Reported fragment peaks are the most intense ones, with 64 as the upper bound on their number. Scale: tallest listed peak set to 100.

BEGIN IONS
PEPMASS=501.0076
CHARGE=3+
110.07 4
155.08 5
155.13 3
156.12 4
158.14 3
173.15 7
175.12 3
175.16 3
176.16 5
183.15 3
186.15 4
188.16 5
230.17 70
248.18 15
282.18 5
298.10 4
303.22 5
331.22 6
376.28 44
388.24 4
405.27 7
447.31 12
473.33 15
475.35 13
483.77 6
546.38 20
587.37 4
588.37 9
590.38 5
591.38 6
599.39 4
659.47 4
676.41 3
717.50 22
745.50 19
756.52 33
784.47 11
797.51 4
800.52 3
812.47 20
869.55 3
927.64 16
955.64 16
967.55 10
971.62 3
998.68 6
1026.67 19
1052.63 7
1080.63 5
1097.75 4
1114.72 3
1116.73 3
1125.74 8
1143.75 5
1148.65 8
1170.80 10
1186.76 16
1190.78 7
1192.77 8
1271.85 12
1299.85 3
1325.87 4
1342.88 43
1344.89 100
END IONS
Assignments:
376.28	y1 +K(tmt)
475.35	y2 +V
546.38	y3 +A
659.47	y4 +I
756.52	y5 +P
1170.80	y7 +GK(tmt)
331.22	b1 +(tmt)-T
388.24	b2 +G
745.50	b3 +K(tmt)
955.64	b5 +PI
1026.67	b6 +A
1125.74	b7 +V
303.22	a1
717.50	a3
927.64	a5
998.68	a6
1097.75	a7
282.18	internal PIA
230.17	cleaved tag
Call: (tmt)-TGK(tmt)PIAVK(tmt)
Confidence: 99%
Modifications: a TMT 6/10/11-plex tag on the N-terminus, a TMT 6/10/11-plex tag on K3 and a TMT 6/10/11-plex tag on K8
Molecular formula: C61[13C]12H128N13[15N]3O16
Calculated mass: 1500.0008 Da
Mass error: +0.1 ppm
Measured neutral mass: 1500.001 Da
Residues whose order the peaks leave open: none

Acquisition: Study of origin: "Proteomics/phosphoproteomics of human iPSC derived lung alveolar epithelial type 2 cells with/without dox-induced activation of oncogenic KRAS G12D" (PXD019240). Derived from Homo sapiens. Sample details: strain: iPSC line with NKX2-1 GFP and SFTPC tdTomato reporters; material: iPSC-derived alveolar epithelial type 2 cells; genotype: doxycycline-inducible KRAS G12D in AAVS1; extract: whole proteome; tmt mix: doxycycline vs vehicle. Protease for the digest: trypsin. MS used: Q Exactive HF-X. Charge deconvolution was applied to those fragments whose charge was readable.